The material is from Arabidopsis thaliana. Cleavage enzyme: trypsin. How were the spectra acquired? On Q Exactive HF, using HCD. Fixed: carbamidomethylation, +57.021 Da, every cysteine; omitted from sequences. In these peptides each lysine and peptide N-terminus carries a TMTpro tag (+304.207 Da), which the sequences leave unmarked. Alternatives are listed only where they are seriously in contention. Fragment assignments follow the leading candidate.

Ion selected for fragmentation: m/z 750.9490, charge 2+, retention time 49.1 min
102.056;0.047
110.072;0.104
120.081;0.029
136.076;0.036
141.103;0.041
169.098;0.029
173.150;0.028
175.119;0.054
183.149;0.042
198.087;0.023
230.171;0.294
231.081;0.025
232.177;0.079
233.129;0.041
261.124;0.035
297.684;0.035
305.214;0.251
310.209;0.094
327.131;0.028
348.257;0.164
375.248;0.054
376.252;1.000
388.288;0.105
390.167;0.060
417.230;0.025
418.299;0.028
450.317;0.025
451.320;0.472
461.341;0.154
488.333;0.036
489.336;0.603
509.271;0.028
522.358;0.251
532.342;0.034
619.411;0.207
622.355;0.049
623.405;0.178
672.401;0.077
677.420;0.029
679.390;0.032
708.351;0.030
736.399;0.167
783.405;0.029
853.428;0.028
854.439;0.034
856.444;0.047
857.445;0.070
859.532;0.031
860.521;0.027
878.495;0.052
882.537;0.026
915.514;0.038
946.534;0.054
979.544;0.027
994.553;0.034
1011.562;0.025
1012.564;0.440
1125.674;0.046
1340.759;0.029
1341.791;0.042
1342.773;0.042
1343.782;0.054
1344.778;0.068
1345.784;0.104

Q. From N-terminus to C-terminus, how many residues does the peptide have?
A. A total of 8 residues.

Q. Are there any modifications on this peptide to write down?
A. Nope.

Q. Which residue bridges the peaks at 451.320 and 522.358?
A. The gap is 71.038, which matches alanine (A), residue mass 71.037.

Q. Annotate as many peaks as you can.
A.
* 451.320 = y1 +K
* 522.358 = y2 +A
* 623.405 = y3 +T
* 915.514 = y5 +YE
* 1012.564 = y6 +P
* 376.252 = b1 +A
* 489.336 = b2 +I
* 878.495 = b5 +PYE
* 979.544 = b6 +T
* 994.553 = y6-H2O
* 348.257 = a1
* 461.341 = a2
* 233.129 = int PY-CO
* 261.124 = int PY
* 390.167 = int PYE
* 102.056 = Imm-E
* 136.076 = Imm-Y
* 305.214 = tag ion

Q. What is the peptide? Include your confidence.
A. AIPYETAK (very strong)

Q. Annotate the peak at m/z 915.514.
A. The signal at m/z 915.514 corresponds to y5, namely the last 5 residues (YETAK), charge 1+.

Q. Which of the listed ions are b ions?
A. b1, b2, b5 and b6.

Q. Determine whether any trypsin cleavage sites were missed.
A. There are none.